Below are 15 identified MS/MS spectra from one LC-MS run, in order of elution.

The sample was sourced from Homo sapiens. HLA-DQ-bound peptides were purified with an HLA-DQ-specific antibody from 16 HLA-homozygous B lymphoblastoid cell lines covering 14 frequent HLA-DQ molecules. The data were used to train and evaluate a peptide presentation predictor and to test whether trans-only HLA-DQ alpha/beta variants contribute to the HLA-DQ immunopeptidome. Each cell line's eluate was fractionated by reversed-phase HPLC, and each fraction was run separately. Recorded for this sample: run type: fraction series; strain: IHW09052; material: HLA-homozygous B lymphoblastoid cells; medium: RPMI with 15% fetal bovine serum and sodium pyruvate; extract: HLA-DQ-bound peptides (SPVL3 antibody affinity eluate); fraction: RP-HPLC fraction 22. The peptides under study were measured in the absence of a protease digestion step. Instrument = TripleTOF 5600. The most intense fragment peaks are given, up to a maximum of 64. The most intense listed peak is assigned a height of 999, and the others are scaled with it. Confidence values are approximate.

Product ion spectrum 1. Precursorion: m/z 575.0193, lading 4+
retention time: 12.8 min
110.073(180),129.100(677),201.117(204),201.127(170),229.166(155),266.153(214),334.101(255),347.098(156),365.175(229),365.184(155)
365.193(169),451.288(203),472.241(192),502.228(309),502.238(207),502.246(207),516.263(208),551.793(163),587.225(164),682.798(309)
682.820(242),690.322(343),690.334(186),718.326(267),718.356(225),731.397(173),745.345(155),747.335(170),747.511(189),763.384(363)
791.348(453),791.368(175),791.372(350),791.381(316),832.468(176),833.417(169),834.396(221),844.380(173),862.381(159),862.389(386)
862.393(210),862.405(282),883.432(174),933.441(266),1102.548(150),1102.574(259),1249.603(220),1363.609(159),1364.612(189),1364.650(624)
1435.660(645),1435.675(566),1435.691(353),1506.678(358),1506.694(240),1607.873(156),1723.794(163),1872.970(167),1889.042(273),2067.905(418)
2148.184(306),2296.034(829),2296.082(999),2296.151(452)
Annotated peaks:
791.38  y7
1249.60  y11
1435.68  y12
718.36  y12++
883.43  y15++
862.39  b7
1435.66  b11
718.33  b11++
1506.68  b12
844.38  b7-H2O
745.35  b12-NH3++
110.07  immonium H
Likeliest peptide: KHYCSSRWQQMAKSPEFPS
Est. probability: 90%
Other possibilities: none

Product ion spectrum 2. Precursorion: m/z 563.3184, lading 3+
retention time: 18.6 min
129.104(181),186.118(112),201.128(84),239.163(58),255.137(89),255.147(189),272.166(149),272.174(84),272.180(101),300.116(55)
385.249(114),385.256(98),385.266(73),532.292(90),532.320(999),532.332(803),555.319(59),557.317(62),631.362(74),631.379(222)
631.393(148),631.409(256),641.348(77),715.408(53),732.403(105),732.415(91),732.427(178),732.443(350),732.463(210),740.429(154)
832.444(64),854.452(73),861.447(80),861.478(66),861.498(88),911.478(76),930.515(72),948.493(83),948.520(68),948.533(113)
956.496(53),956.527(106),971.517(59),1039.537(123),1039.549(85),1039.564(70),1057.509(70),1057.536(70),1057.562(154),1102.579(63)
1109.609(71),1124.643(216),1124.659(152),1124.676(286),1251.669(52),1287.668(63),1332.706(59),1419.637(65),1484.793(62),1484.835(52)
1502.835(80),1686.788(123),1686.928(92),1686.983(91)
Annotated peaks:
272.17  y2
385.26  y3
532.32  y4
631.39  y5
732.44  y6
861.48  y7
948.52  y8
1502.84  y14
740.43  b8
956.50  b10
1057.56  b11
255.15  y2-NH3
715.41  y6-NH3
930.52  y8-H2O
1484.79  y14-H2O
1039.54  b11-H2O
557.32  precursor-H2O+++
Likeliest peptide: GKPVTTGVSETVFLPR
Est. probability: 99%
Other possibilities: none

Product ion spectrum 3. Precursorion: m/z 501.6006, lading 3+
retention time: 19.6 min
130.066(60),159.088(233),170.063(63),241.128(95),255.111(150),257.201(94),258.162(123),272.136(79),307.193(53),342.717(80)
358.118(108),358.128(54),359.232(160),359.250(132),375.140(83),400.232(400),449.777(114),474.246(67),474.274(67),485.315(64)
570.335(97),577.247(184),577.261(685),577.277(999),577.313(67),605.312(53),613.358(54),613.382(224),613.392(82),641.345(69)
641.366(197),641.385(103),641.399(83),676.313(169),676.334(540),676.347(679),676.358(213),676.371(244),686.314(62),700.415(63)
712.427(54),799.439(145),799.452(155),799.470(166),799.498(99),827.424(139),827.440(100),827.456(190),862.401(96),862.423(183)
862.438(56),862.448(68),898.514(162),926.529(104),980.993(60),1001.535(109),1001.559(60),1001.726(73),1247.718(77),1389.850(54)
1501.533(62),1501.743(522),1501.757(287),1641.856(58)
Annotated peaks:
474.27  y4
577.28  y5
676.35  y6
862.42  y7
272.14  b2
400.23  b3
570.34  b5
641.37  b6
827.46  b7
926.53  b8
255.11  b2-NH3
613.38  a6
Likeliest peptide: DRKLGAWVCDRLA
Est. probability: 99%
Other possibilities: none

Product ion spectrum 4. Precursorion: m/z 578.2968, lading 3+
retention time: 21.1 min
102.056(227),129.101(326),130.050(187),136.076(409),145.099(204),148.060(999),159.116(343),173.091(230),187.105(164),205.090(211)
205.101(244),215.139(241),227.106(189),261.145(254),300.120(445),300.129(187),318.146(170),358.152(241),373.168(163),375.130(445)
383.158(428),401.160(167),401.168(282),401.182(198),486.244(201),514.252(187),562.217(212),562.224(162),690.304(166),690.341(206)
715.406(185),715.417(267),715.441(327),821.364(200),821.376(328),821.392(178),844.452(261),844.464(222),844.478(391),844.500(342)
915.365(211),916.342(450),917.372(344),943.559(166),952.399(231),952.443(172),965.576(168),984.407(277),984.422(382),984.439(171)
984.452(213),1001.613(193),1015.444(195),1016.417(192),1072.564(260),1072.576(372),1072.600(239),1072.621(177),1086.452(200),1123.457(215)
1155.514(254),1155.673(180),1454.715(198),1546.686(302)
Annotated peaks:
148.06  y1
261.15  y2
715.44  b7
844.48  b8
943.56  b9
1072.60  b10
130.05  y1-H2O
1454.72  b14-H2O
102.06  immonium E
Likeliest peptide: TGKTITLEVEPSDTIE
Est. probability: 90%
Other possibilities: none

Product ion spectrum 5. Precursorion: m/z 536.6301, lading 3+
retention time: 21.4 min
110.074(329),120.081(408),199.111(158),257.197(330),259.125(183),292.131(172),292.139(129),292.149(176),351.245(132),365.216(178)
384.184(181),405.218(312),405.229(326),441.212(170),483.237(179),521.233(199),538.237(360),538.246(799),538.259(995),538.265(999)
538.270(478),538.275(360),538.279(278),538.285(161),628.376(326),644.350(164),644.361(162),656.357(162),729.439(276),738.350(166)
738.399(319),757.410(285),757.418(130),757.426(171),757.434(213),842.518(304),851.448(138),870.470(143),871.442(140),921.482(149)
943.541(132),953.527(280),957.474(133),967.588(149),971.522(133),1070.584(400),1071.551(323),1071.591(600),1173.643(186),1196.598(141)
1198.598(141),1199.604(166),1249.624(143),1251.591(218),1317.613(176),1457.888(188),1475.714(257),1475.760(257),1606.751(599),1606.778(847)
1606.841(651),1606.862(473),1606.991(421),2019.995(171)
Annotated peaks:
384.18  y3
441.21  y4
538.26  y5
851.45  y8
199.11  b2
644.35  b6
757.43  b7
953.53  b9-H2O
110.07  immonium H
Likeliest peptide: TPGKPYILTVPGHLD
Est. probability: 90%
Other possibilities: none

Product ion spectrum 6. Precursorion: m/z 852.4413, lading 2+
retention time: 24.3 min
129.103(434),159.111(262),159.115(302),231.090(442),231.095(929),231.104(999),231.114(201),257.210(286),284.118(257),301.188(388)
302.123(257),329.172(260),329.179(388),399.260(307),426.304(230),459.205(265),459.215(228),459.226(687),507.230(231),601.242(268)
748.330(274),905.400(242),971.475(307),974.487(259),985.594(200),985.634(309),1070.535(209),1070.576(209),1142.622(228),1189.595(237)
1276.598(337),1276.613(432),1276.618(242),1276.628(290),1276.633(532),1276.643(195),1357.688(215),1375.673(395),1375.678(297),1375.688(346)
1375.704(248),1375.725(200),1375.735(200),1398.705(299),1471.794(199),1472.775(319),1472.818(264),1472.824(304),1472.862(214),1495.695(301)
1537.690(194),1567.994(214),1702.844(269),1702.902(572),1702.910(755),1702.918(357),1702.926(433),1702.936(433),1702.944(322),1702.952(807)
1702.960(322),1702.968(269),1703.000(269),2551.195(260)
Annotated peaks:
748.33  y6
974.49  y8
1189.60  y10
1276.63  y11
1375.70  y12
329.18  b4
1070.54  y9-H2O
1357.69  y12-H2O
301.19  a4
Likeliest peptide: TAGVVSTNLIRNGDWT
Est. probability: 90%
Other possibilities: none

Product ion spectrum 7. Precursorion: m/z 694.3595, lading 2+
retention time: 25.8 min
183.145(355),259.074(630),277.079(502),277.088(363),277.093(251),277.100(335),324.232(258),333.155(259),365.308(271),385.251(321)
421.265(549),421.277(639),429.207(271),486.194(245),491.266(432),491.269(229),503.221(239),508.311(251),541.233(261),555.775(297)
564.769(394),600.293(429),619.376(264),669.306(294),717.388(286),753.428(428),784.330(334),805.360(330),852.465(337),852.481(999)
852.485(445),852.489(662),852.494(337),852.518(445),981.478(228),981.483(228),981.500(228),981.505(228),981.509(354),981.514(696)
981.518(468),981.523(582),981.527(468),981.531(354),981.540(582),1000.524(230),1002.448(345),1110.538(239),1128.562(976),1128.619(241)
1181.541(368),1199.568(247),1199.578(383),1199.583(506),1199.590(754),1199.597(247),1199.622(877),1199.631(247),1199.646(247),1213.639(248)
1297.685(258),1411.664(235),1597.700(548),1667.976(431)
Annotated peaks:
324.23  b3
421.28  b4
508.31  b5
753.43  b8
852.48  b9
981.53  b10
1128.56  b11
1199.60  b12
1110.54  b11-H2O
Likeliest peptide: IPIPSTGSVEM(ox)AVA
Est. probability: 99%
Other possibilities: none

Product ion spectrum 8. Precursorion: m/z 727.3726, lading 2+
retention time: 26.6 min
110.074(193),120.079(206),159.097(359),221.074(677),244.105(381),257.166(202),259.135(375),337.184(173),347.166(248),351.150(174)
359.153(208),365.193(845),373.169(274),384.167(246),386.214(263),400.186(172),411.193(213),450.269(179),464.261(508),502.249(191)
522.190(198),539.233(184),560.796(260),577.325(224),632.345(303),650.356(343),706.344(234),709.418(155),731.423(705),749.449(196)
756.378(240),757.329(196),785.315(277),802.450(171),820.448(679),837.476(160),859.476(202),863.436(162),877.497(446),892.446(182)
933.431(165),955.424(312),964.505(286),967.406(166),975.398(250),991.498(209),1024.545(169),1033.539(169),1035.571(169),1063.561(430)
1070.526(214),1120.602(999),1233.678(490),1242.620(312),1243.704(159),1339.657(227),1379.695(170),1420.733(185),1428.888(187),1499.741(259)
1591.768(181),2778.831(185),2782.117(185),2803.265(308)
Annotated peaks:
221.07  y2
365.19  b3
464.26  b4
650.36  b6
877.50  b9
1063.56  b10
1120.60  b11
560.80  b11++
1233.68  b12
373.17  y4-H2O
632.35  b6-H2O
731.42  b7-H2O
802.45  b8-H2O
859.48  b9-H2O
1035.57  a10
110.07  immonium H
Likeliest peptide: INHVVSVAGWGISD
Est. probability: 99%
Other possibilities: none

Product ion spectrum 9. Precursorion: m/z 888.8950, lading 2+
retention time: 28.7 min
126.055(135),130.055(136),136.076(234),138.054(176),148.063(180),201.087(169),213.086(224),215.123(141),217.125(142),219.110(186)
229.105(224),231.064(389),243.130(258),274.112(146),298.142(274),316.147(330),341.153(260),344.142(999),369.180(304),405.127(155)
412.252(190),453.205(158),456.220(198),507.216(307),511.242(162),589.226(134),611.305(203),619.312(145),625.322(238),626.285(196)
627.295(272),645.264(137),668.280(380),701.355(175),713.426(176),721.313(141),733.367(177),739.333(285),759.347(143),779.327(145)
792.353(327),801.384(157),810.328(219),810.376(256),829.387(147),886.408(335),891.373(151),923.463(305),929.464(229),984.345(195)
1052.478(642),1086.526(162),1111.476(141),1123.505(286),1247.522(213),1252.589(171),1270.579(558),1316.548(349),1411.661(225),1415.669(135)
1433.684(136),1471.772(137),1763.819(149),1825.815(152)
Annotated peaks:
148.06  y1
829.39  y8
886.41  y9
1270.58  y13
231.06  b2
344.14  b3
507.22  b4
891.37  b8
1316.55  b13
201.09  y2-H2O
1252.59  y13-H2O
1411.66  b14-H2O
316.15  a3
298.14  int PEA
611.31  int PEAALE
136.08  immonium Y
Likeliest peptide: DDLYPDTAGPEAALEAE
Est. probability: 90%
Other possibilities: none

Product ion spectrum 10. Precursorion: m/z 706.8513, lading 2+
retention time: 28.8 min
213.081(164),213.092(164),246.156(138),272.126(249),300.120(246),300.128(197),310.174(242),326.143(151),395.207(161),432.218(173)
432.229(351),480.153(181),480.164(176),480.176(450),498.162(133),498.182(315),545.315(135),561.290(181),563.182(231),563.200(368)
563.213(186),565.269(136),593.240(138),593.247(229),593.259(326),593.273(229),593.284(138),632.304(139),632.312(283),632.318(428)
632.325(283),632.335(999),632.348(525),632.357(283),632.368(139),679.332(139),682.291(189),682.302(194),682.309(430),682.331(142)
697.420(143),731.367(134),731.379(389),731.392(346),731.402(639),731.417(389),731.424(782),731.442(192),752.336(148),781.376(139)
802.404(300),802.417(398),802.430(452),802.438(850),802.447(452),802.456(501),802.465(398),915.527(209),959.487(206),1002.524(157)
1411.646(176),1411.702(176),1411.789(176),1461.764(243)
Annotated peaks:
246.16  y2
432.22  y4
632.34  y6
731.40  y7
802.44  y8
915.53  y9
498.18  b5
682.30  b7
781.38  b8
480.18  b5-H2O
593.26  b6-H2O
300.12  int SPD
Likeliest peptide: (pyro)-QSPDSLAVSLGERA
Est. probability: 99%
Other possibilities: none

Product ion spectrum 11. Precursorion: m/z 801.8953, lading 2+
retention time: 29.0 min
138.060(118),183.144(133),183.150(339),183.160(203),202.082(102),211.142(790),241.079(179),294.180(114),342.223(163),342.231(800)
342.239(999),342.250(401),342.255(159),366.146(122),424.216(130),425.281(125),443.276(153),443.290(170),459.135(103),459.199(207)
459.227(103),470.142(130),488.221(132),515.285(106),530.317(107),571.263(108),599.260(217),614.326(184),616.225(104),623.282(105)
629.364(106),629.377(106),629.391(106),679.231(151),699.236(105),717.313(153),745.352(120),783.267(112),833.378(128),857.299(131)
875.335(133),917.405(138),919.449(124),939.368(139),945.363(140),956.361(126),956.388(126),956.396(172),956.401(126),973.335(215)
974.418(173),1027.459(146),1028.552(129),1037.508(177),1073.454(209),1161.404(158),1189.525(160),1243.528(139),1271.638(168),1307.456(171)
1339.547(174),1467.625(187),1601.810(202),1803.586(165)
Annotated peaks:
342.24  y3
443.29  y4
530.32  y5
629.39  y6
616.23  b5
875.34  b8
974.42  b9
1073.45  b10
425.28  y4-H2O
956.40  b9-H2O
1243.53  b12-H2O
202.08  a2
Likeliest peptide: NDQEETTGVVSTPLI
Est. probability: 90%
Other possibilities: none

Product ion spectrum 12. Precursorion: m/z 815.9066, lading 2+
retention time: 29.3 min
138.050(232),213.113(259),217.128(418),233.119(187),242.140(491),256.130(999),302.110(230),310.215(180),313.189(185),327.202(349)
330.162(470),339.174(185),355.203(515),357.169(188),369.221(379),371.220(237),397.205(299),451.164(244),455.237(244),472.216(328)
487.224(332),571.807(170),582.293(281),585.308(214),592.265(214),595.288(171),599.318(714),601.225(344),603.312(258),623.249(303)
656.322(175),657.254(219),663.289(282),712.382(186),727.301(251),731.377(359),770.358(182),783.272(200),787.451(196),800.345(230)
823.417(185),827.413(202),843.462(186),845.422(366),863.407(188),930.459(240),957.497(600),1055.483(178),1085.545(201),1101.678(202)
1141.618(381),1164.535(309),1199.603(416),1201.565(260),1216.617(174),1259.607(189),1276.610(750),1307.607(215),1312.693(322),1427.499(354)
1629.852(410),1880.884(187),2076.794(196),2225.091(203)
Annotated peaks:
1276.61  y13
256.13  b3
355.20  b4
599.32  b6
957.50  b10
1085.55  b11
1199.60  b13
1312.69  b14
770.36  y8-NH3
1259.61  y13-NH3
327.20  a4
603.31  int PFSGTI
Likeliest peptide: SPAVPFSGTIQGGLQDG
Est. probability: 90%
Other possibilities: none

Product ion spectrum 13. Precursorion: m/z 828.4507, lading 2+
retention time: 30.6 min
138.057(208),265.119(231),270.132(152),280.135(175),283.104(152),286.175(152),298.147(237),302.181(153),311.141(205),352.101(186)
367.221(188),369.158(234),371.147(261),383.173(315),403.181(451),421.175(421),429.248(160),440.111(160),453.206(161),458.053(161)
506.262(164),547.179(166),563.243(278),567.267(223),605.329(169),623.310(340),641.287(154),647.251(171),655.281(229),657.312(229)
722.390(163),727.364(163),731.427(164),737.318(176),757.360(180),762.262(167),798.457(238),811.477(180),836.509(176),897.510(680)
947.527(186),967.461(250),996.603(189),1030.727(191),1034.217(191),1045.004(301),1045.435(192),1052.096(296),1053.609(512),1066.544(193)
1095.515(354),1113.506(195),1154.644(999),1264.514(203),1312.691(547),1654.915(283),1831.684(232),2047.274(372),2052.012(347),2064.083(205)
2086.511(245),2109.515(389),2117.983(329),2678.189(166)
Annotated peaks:
798.46  y7
897.51  y8
996.60  y9
1053.61  y10
1154.64  y11
403.18  b4
Likeliest peptide: SIDSVTGVVNIARPLD
Est. probability: 90%
Other possibilities: none

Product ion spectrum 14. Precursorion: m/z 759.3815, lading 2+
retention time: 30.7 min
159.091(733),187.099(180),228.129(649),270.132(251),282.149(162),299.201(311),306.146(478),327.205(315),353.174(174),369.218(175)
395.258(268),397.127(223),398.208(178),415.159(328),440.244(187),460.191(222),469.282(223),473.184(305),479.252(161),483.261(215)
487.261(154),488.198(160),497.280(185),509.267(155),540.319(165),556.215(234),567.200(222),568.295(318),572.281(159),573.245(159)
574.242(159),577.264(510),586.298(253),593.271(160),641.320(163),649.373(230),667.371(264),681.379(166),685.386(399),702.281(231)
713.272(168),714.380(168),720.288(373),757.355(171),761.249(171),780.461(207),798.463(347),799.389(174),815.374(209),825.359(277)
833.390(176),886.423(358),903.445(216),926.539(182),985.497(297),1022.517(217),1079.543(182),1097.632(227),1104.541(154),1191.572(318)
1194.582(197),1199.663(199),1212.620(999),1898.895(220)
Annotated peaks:
306.15  y2
720.29  y6
833.39  y7
1104.54  y10
1191.57  y11
327.21  b4
685.39  b8
798.46  b9
926.54  b10
1212.62  b13
460.19  y4-H2O
702.28  y6-H2O
815.37  y7-H2O
985.50  y9-H2O
497.28  b6-H2O
667.37  b8-H2O
780.46  b9-H2O
415.16  int QNGD
469.28  int LIQN
473.18  int NGDW
159.09  immonium W
Likeliest peptide: AGVVSTGLIQNGDWT
Est. probability: 90%
Other possibilities: none

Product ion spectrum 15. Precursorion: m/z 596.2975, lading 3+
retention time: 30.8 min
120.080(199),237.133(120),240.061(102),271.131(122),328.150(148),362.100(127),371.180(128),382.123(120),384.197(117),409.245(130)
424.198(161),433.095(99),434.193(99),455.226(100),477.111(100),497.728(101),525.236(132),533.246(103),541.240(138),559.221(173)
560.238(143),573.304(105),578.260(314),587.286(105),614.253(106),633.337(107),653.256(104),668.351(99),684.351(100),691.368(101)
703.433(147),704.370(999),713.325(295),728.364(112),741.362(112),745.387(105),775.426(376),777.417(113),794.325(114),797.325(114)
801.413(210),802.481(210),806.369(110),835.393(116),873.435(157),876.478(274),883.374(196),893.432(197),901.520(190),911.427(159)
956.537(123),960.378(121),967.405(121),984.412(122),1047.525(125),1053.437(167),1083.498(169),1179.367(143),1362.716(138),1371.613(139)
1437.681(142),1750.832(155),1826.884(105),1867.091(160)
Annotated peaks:
704.37  y6
713.33  b6
911.43  b8
1083.50  b10
835.39  b15++
728.36  y13-H2O++
893.43  b8-H2O
497.73  b9-H2O++
533.25  b10-H2O++
120.08  immonium F
Likeliest peptide: VDVHFDPTTAFRAPDV
Est. probability: 90%
Other possibilities: none